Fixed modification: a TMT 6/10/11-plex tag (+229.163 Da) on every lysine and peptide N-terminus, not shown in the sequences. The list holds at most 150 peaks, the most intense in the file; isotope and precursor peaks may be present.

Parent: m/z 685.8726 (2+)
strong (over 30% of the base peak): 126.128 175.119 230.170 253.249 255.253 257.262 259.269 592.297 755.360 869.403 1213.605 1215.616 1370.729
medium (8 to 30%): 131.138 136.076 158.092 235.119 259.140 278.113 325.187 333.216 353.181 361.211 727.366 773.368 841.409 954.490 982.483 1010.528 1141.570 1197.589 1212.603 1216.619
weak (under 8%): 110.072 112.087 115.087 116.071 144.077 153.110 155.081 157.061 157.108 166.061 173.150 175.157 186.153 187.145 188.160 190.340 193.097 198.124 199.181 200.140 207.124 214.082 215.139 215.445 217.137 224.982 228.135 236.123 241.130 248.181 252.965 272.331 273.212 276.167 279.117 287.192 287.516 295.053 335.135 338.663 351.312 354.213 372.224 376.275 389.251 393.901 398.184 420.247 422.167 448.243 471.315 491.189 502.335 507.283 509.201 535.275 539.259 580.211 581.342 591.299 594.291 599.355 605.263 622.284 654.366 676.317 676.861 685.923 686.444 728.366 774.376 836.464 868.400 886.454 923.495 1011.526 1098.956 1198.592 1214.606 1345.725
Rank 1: MSSGYNILTR
Assignment confidence: very high, 99%
Molecular formula: C56[13C]4H100N15[15N]O18S; Calculated mass: 1369.7227 Da; Error: +5.8 ppm; Backbone bonds with an ion: 9 of 9; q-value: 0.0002; Protein: Proteasome subunit beta (KIW84_057504, A0A9D4X3D1); Precursor neutral mass: 1369.731 Da; Stretches of unproven order: none
Annotation:
- 175.119: y1
- 276.167: y2
- 389.251: y3
- 502.335: y4
- 836.464: y7
- 923.495: y8
- 1010.528: y9
- 361.211: b1
- 448.243: b2
- 535.275: b3
- 592.297: b4
- 755.360: b5
- 869.403: b6
- 982.483: b7
- 157.108: y1-H2O
- 158.092: y1-NH3
- 259.140: y2-NH3
- 372.224: y3-NH3
- 599.355: y5-NH3
- 333.216: a1
- 420.247: a2
- 507.283: a3
- 727.366: a5
- 841.409: a6
- 954.490: a7
- 676.861: precursor-H2O^2
- 1370.729: precursor
- 335.135: int GYN
- 422.167: int SGYN
- 112.087: immonium R-NH3
- 136.076: immonium Y
- 230.170: intact tag
- 126.128: reporter
- 131.138: reporter
- 728.366: a5 M+1
- 1011.526: y9 M+1

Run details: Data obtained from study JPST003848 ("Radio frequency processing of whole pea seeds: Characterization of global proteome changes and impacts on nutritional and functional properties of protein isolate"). The biological source of the sample is Lathyrus oleraceus subsp. oleraceus. Sample details: material: seed protein isolate. The proteins underwent trypsin digestion. Spectra were acquired on Q Exactive.